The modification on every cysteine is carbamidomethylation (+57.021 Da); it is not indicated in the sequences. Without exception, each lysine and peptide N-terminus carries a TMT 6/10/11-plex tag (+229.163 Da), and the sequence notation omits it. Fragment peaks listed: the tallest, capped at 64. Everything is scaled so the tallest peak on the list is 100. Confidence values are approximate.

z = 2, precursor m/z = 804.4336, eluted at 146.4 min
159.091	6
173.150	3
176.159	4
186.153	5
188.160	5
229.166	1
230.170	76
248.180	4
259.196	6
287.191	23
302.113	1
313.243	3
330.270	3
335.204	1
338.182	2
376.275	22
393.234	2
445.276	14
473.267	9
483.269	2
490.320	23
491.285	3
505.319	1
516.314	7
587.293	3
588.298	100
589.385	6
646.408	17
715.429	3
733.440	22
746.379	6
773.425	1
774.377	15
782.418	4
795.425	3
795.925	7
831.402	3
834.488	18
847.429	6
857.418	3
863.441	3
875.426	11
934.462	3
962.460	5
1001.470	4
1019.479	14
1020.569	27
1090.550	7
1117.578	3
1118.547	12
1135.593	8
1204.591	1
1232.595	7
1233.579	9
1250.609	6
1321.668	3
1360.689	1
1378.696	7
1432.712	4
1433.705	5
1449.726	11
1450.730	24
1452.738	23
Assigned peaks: 376.275 [y1] | 490.320 [y2] | 589.385 [y3] | 646.408 [y4] | 733.440 [y5] | 834.488 [y6] | 1020.569 [y7] | 1135.593 [y8] | 1321.668 [y9] | 287.191 [b1] | 473.267 [b2] | 588.298 [b3] | 774.377 [b4] | 875.426 [b5] | 962.460 [b6] | 1019.479 [b7] | 1118.547 [b8] | 1232.595 [b9] | 715.429 [y5-H2O] | 1117.578 [y8-H2O] | 857.418 [b5-H2O] | 1001.470 [b7-H2O] | 259.196 [a1] | 445.276 [a2] | 746.379 [a4] | 847.429 [a5] | 934.462 [a6] | 1090.550 [a8] | 1204.591 [a9] | 795.425 [precursor-H2O 2+] | 795.925 [precursor-NH3 2+] | 302.113 [internal WD] | 159.091 [imm. W] | 230.170 [whole tag]
Hits:
1) GWDWTSGVNK | secure, 99%
Modifications: only the fixed ones | Calculated mass: 1606.8509 Da | Share of listed intensity explained: 77% | Taxon: Homo sapiens | Order not shown by the fragments: none

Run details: The biological source of the sample is Homo sapiens. The sample: material: lung tissue; clinical group: never-smoker lung adenocarcinoma without EGFR or ALK alteration; extract: tryptic peptides, high-pH reversed-phase fraction, global proteome; fraction: 10. The protease here was trypsin. MS instrument: Q Exactive | fragmentation: HCD.